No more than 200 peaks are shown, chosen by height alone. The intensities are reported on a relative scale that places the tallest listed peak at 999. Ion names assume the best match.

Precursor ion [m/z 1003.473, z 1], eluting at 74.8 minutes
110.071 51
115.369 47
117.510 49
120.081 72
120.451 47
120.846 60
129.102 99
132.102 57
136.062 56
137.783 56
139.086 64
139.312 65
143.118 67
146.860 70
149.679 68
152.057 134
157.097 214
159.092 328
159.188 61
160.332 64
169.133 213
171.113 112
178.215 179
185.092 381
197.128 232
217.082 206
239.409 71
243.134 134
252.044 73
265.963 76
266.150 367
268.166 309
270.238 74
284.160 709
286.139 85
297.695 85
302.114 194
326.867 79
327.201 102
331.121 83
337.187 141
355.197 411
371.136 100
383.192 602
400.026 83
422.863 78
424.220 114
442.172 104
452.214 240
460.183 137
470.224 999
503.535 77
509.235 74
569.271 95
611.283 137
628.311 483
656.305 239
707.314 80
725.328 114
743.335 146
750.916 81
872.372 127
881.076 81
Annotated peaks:
132.102 → y_1
185.092 → b_2
284.160 → b_3
355.197 → b_4
470.224 → b_5
656.305 → b_6
743.335 → b_7
872.372 → b_8
243.134 → y_2-H2O
337.187 → b_4-H2O
452.214 → b_5-H2O
725.328 → b_7-H2O
157.097 → a_2
327.201 → a_4
628.311 → a_6
143.118 → internal VA-CO
169.133 → internal PV-CO
171.113 → internal VA
197.128 → internal PV
217.082 → internal SE
268.166 → internal PVA
286.139 → internal VAD
302.114 → internal DW
383.192 → internal PVAD
460.183 → internal ADWS
569.271 → internal PVADW
159.092 → immonium W
Hits:
* SPVADWSEL 99%
Mods: none; Molecular formula: C45H66N10O16; Intensity explained: 69%; Cleavages seen: 7 of 8; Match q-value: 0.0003; Protein: Inositol-pentakisphosphate 2-kinase (IPPK, Q9H8X2); Species: Homo sapiens

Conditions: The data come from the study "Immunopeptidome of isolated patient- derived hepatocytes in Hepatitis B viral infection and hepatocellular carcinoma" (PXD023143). The sample was obtained from Homo sapiens. Was there a digestion step? No, the peptides were measured without protease treatment. Measured on Orbitrap Fusion Lumos (HCD).